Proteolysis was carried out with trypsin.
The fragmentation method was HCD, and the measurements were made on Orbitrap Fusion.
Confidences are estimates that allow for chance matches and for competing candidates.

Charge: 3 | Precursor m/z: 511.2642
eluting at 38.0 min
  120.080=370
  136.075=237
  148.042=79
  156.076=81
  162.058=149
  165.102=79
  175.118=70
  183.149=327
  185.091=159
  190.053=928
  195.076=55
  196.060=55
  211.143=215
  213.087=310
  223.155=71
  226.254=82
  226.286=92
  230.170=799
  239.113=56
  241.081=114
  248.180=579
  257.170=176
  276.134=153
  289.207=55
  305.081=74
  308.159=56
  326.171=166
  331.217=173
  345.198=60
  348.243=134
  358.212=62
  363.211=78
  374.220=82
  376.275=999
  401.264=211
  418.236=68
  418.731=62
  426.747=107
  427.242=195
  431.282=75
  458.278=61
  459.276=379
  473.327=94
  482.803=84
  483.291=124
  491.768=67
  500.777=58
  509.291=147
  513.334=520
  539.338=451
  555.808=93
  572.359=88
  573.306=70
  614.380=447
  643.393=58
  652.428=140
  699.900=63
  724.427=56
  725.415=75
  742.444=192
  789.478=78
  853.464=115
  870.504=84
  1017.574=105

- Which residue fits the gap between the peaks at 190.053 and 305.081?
  Spacing 115.028 -> aspartate (D), residue mass 115.027.

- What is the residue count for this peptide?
  It contains 10 residues.

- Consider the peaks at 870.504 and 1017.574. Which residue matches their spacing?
  Spacing 147.070 -> phenylalanine (F), residue mass 147.068.

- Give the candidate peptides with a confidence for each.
    [Acetyl]-M[Oxidation]DPLFQQTHK[TMT6plex], probability 99%

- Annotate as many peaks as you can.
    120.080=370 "imm. F"
  136.075=237 "none"
  148.042=79 "none"
  156.076=81 "none"
  162.058=149 "a1"
  165.102=79 "none"
  175.118=70 "none"
  183.149=327 "internal PL-CO"
  185.091=159 "internal DP-CO"
  190.053=928 "b1"
  195.076=55 "none"
  196.060=55 "none"
  211.143=215 "internal PL"
  213.087=310 "internal DP"
  223.155=71 "none"
  226.254=82 "none"
  226.286=92 "none"
  230.170=799 "tag ion"
  239.113=56 "internal TH"
  241.081=114 "b2-CH4SO"
  248.180=579 "none"
  257.170=176 "y2++"
  276.134=153 "internal FQ"
  289.207=55 "none"
  305.081=74 "b2"
  308.159=56 "none"
  326.171=166 "internal DPL"
  331.217=173 "none"
  345.198=60 "none"
  348.243=134 "none"
  358.212=62 "internal PLF"
  363.211=78 "y4-NH3++"
  374.220=82 "none"
  376.275=999 "y1"
  401.264=211 "none"
  418.236=68 "none"
  418.731=62 "none"
  426.747=107 "y5-H2O++"
  427.242=195 "y5-NH3++"
  431.282=75 "none"
  458.278=61 "none"
  459.276=379 "none"
  473.327=94 "none"
  482.803=84 "none"
  483.291=124 "none"
  491.768=67 "none"
  500.777=58 "y6-NH3++"
  509.291=147 "y6++"
  513.334=520 "y2"
  539.338=451 "none"
  555.808=93 "none"
  572.359=88 "none"
  573.306=70 "none"
  614.380=447 "y3"
  643.393=58 "none"
  652.428=140 "none"
  699.900=63 "none"
  724.427=56 "y4-H2O"
  725.415=75 "y4-NH3"
  742.444=192 "y4"
  789.478=78 "none"
  853.464=115 "y5-NH3"
  870.504=84 "y5"
  1017.574=105 "y6"